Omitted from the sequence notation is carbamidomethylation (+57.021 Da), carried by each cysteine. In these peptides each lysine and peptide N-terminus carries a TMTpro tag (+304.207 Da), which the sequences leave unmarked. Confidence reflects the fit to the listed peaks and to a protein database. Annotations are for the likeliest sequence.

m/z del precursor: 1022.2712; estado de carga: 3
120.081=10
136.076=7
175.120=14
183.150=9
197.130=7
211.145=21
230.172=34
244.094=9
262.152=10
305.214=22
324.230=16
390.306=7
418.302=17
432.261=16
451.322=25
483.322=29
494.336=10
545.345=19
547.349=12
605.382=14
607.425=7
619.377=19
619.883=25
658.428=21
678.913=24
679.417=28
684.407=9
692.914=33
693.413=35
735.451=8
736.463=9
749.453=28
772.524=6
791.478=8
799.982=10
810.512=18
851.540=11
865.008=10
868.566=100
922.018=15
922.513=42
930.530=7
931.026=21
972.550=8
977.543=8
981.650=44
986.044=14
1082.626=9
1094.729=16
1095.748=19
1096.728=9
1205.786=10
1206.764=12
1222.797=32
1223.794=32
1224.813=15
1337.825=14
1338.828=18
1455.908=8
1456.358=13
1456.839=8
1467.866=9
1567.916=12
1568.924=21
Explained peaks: immonium F 120.08 | y1 175.12 | LP-CO internal 183.15 | LP internal 211.15 | DQ internal 244.09 | y2 262.15 | tag ion 305.21 | ILP internal 324.23 | a1 390.31 | b1 418.30 | y4 432.26 | b3^2 483.32 | PLLLG internal 494.34 | y5 545.35 | b4^2 547.35 | PLLLGI internal 607.43 | b6^2 619.38 | b6^2 13C 619.88 | y6 658.43 | b7^2 692.91 | b7^2 13C 693.41 | b8^2 749.45 | b9^2 799.98 | y8-NH3 851.54 | y8 868.57 | b11^2 922.02 | y9 981.65 | b12^2 986.04 | y10 1094.73 | y11 1222.80 | y11 13C 1223.79 | y12 1337.83 | y12 13C 1338.83 | y14 1567.92 | y14 13C 1568.92
Top hit: LKDQGSFLTEDQILPLLLGISR (0.99)
PTMs: only the fixed ones | Chemical formula: C127[13C]14H236N30[15N]4O40 | Precursor error: +2.9 ppm | Share of listed intensity explained: 64% | Bond coverage: 17 of 21 | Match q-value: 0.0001 | Protein match: Serine/threonine-protein kinase 16 (Stk16, O88697) | Order not fixed by the main ion series: K2-D3, G5-S6, P15-L16, G19-I20

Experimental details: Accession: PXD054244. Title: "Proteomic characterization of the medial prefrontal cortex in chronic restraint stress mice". Taxon: Mus musculus. Sample conditions: material: medial prefrontal cortex. The proteins were cleaved with trypsin. Run on Orbitrap Fusion Lumos.